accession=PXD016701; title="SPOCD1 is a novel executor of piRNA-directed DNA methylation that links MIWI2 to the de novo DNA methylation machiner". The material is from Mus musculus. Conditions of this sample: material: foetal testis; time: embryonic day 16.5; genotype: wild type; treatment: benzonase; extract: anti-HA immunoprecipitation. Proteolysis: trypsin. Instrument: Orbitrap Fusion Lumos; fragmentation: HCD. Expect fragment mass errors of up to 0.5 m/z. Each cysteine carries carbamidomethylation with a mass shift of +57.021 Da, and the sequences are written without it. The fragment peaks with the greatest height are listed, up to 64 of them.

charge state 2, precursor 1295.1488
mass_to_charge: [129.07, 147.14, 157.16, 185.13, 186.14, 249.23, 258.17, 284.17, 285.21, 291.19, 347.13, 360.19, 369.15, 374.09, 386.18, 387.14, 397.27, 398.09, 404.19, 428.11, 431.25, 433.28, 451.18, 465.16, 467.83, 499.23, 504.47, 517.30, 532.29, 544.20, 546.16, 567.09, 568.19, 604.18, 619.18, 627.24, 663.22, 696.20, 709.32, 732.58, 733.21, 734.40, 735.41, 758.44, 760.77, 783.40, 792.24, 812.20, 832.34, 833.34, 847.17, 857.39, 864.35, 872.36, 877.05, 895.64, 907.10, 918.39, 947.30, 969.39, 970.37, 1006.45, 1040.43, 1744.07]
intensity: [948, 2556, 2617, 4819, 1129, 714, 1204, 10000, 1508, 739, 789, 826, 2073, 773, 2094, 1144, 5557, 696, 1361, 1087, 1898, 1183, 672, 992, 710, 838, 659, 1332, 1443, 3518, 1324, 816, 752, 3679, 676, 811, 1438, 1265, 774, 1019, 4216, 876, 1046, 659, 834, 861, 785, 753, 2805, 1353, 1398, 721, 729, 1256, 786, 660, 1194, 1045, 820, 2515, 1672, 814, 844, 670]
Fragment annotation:
y_1-H2O+	129.07
y_1+	147.14
a_2+	157.16
b_2+	185.13
y_2-H2O+	258.17
b_3+	284.17
a_4+	369.15
y_3-H2O+	386.18
b_4+	397.27
b_4+ isotope	398.09
y_3+	404.19
y_4-H2O+	499.23
y_4+	517.30
b_5+	544.20
y_5+	604.18
b_6-H2O+	627.24
b_7+	732.58
y_6+	733.21
y_6+ isotope	734.40
y_7+	832.34
y_7+ isotope	833.34
b_8+	847.17
y_16++	872.36
b_9+	918.39
y_8+	969.39
y_8+ isotope	970.37
y_9+	1040.43
Rank 1: AIVLFTSDACGLSDVAHVESLQEK
Assignment confidence: confident
Modifications: only the fixed ones
Molecular formula: C112H181N29O39S
Monoisotopic mass: 2588.2792 Da
Precursor error: +1.5 ppm
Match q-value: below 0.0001
Protein match: COUP transcription factor 2 (Nr2f2, P43135)
Protein positions: 317-340
Species: Mus musculus
Residues whose order the peaks leave open: A1-I2, T6-S7, C10-V15, Q22-E23